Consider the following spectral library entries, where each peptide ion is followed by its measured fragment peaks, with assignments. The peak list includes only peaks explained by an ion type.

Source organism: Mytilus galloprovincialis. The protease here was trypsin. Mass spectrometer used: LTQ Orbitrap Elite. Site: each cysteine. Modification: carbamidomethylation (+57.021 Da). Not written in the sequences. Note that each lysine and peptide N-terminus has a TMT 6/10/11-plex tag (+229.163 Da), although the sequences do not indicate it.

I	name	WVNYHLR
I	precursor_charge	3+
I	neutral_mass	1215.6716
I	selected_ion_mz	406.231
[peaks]
110.071=100 imm(H),
136.076=80 imm(Y),
158.092=9 y1-NH3,
175.119=49 y1,
223.155=15 internal HL-CO,
230.170=97 whole tag,
251.150=14 internal HL,
271.176=6 y2-NH3,
288.203=58 y2,
301.129=13 internal YH,
388.254=27 a1,
408.235=9 y3-NH3,
416.249=79 b1,
425.262=34 y3,
487.325=9 a2,
515.317=35 b2,
588.325=11 y4,
601.363=6 a3,
629.359=24 b3,
685.337=6 y5-NH3,
702.370=7 y5
Chance of being right: 99%

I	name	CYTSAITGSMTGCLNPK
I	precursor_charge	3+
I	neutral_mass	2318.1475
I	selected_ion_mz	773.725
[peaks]
104.052=9 imm(M),
133.042=10 imm(C(cam)),
159.076=8 internal SA,
230.170=25 whole tag,
319.107=10 internal TGC,
376.275=21 y1,
390.201=11 b1,
473.328=100 y2,
553.263=14 b2,
587.370=29 y3,
654.310=12 b3,
723.332=16 b4-H2O,
741.343=57 b4,
784.387=23 a5,
812.380=93 b5,
925.465=36 b6
Chance of being right: 99%

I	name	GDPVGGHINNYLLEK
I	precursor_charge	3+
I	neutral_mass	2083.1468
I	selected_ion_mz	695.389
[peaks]
110.071=100 imm(H),
230.170=32 whole tag,
376.276=34 y1,
402.219=35 b2,
505.318=20 y2,
618.403=14 y3,
684.385=15 a6,
712.381=95 b6,
731.485=27 y4,
894.545=15 y5,
1235.705=14 y8
Chance of being right: 99%

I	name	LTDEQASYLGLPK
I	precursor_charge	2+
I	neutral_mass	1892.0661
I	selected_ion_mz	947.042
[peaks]
136.076=17 imm(Y),
230.170=100 whole tag,
315.259=20 a1,
343.254=24 b1,
373.137=3 internal DEQ,
376.276=15 y1,
444.300=9 b2,
473.328=90 y2,
559.329=50 b3,
586.414=5 y3,
643.434=17 y4,
660.376=11 a4,
688.371=25 b4,
756.520=4 y5,
788.435=14 a5,
816.431=35 b5,
859.473=5 a6,
887.466=26 b6,
919.577=3 y6,
956.486=16 b7-H2O,
974.496=36 b7,
1077.648=4 y8,
1109.564=10 a8,
1119.549=10 b8-H2O,
1137.562=21 b8,
1250.643=16 b9,
1307.664=21 b10
Chance of being right: 99%

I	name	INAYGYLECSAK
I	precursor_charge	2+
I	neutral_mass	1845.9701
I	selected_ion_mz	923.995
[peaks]
136.076=13 imm(Y),
230.170=100 whole tag,
315.260=19 a1,
343.255=14 b1,
376.276=11 y1,
447.313=12 y2,
457.297=24 b2,
500.340=15 a3,
528.334=14 b3,
534.346=6 y3,
663.399=5 a4,
691.399=13 b4,
694.374=7 y4,
748.420=11 b5,
883.488=10 a6,
911.483=11 b6,
936.499=4 y6
Chance of being right: 99%